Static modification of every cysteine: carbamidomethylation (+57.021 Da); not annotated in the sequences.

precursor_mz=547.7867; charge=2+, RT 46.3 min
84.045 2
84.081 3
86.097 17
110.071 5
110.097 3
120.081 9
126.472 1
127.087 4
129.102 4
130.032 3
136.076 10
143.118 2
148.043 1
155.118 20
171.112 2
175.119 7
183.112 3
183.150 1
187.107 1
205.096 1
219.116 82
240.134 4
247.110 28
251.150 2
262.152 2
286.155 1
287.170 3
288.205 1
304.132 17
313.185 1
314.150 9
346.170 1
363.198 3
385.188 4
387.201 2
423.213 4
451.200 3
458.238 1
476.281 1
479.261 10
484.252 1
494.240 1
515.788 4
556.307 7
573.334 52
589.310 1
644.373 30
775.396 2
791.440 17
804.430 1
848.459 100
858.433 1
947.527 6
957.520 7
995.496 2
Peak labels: y1 +R at 175.119; y2 +S at 262.152; y3 +T at 363.198; y4 +L at 476.281; y5 +P at 573.334; y5(2+) at 287.170; y6 +A at 644.373; y7 +F at 791.440; y8 +G at 848.459; y9 +V at 947.527; b2 +M(ox)V at 247.110; b3 +G at 304.132; b4 +F at 451.200; y3-17 at 346.170; y5-17 at 556.307; b2-64 at 183.112; b3-64 at 240.134; b4-64 at 387.201; b5-64 at 458.238; a2 at 219.116; parent-64(2+) at 515.788; internal-GF at 205.096; immonium L/I at 86.097; immonium F at 120.081
Peptide call: M(ox)VGFAPLTSR, very high, 99%
Modifications: oxidation on M1
Chemical formula: C48H79N13O14S
Error: -0.2 ppm
Cleavages seen: 9 of 9
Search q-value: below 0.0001

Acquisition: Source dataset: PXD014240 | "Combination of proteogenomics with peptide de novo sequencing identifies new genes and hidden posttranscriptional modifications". The sample originates from Sordaria macrospora. Sample conditions: strain: R19027 (wild type); genotype: wild type; genome: PRJNA391581; material: mycelium; time: 7 days; medium: BMM liquid medium; method: trypsin digestion, pH 8. Cleavage enzyme: trypsin.